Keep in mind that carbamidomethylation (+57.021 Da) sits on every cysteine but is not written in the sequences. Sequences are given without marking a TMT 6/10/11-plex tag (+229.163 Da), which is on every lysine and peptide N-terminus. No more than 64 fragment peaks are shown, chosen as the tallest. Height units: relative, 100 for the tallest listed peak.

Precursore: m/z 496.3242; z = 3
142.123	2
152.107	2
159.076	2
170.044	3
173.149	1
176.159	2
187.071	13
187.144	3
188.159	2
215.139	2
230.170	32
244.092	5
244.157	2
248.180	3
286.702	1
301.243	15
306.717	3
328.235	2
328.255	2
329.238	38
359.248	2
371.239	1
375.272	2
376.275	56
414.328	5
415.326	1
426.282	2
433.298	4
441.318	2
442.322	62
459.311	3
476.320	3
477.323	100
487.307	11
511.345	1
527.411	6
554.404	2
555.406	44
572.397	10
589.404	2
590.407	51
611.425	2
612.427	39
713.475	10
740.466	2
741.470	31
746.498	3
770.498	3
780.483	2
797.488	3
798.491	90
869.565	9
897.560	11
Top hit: VLLGEGVLTK
ID confidence: 50%
Other possibilities: VLIGEGVLTK 50%
I/L variants: identical fragment masses.
Neutral mass: 1485.951 Da
Marked peaks under the best match:
159.076,internal-GE-CO
187.071,internal-GE
187.144,internal-LT-CO
215.139,internal-LT
230.170,cleaved tag
244.092,internal-GEG
286.702,y3-H2O(2+)
301.243,a1
329.238,b1
359.248,y1-NH3
376.275,y1
414.328,a2
442.322,b2
459.311,y2-H2O
477.323,y2
527.411,a3
555.406,b3
572.397,y3-H2O
590.407,y3
612.427,b4
713.475,a5
741.470,b5
746.498,y5
770.498,a6
780.483,b6-H2O
798.491,b6
869.565,a7
897.560,b7

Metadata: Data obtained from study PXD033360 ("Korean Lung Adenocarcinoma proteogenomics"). Species: Homo sapiens. Sample conditions: material: lung tissue; clinical group: never-smoker lung adenocarcinoma without EGFR or ALK alteration; extract: tryptic peptides, high-pH reversed-phase fraction, global proteome; fraction: 21. Enzyme used for proteolysis: trypsin. Mass spectrometer Q Exactive, fragmentation HCD.